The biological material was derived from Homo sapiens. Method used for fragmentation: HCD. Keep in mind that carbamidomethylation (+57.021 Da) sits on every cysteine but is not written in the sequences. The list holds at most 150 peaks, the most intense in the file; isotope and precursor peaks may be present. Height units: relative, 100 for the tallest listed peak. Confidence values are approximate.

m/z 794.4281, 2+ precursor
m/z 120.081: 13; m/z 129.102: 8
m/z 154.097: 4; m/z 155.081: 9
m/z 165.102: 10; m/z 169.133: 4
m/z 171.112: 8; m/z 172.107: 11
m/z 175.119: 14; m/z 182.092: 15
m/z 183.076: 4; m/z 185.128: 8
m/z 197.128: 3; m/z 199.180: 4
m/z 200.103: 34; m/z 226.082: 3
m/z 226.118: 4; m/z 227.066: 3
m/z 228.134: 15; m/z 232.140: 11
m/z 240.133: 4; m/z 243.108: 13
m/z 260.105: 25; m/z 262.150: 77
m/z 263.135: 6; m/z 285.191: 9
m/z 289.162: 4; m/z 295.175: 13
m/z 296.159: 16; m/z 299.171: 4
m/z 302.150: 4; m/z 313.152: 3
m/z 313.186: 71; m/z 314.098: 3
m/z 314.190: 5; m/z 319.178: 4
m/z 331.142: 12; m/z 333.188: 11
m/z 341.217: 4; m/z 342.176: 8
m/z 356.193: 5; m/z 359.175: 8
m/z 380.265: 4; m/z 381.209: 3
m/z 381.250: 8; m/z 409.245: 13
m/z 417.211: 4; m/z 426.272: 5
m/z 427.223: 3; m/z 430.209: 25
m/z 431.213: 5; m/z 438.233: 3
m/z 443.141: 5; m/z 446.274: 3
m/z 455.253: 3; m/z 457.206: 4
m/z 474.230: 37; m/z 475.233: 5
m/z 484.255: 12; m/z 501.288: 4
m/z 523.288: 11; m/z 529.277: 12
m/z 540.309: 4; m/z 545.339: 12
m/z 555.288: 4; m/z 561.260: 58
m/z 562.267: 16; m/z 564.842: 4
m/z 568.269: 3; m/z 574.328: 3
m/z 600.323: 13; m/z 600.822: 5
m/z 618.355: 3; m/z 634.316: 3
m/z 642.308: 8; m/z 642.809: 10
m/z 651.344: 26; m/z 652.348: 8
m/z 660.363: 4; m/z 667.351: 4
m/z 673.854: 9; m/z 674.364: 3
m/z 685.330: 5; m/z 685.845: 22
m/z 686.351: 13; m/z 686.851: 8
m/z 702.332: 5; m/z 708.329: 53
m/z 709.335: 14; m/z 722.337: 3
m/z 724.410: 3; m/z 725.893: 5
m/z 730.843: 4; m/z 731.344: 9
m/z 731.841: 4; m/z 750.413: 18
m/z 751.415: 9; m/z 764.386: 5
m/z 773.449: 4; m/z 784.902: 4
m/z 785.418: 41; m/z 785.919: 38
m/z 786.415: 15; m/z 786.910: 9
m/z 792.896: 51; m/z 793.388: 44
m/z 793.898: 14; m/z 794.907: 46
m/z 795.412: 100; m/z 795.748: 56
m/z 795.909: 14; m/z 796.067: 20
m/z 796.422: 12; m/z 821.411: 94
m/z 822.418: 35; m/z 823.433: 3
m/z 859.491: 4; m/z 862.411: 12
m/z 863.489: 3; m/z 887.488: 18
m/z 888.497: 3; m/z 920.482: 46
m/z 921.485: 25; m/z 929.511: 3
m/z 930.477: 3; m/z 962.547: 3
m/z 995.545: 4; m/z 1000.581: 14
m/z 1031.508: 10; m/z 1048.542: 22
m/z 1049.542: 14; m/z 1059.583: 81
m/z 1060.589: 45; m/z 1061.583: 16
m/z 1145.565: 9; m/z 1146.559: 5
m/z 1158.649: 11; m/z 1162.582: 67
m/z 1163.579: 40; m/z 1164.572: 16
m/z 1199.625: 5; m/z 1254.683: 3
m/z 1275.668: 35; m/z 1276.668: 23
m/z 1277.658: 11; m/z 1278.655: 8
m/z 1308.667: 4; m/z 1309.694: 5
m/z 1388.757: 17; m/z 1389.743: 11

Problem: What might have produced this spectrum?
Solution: QALINQVLFSPDSR, probability 0.99

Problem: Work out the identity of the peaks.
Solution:
175.119  y1 +R
262.150  y2 +S
474.230  y4 +PD
561.260  y5 +S
708.329  y6 +F
821.411  y7 +L
920.482  y8 +V
1048.542  y9 +Q
1162.582  y10 +N
1275.668  y11 +I
1388.757  y12 +L
200.103  b2 +QA
313.186  b3 +L
426.272  b4 +I
540.309  b5 +N
457.206  y4-NH3
1031.508  y9-NH3
1145.565  y10-NH3
182.092  b2-H2O
183.076  b2-NH3
295.175  b3-H2O
296.159  b3-NH3
409.245  b4-NH3
523.288  b5-NH3
651.344  b6-NH3
750.413  b7-NH3
863.489  b8-NH3
172.107  a2
285.191  a3
785.418  parent-H2O++
185.128  int. AL
228.134  int. IN
243.108  int. NQ
341.217  int. LIN
342.176  int. NQV
356.193  int. INQ
120.081  imm F
314.190  b3 iso1
475.233  y4 iso1
562.267  y5 iso1
652.348  b6-NH3 iso1
709.335  y6 iso1
751.415  b7-NH3 iso1
785.919  parent-H2O++ iso1
786.415  parent-H2O++ iso2
786.910  parent-H2O++ iso3
822.418  y7 iso1
921.485  y8 iso1
1049.542  y9 iso1
1146.559  y10-NH3 iso1
1163.579  y10 iso1
1164.572  y10 iso2
1276.668  y11 iso1
Likely co-fragmented peptide: VAMQVPVVMTSLGQK, 2+, precursor 794.43. Ions: b2 171.112, b3 302.150, b4 430.209, b5 529.277, y10 1059.583, y11 1158.649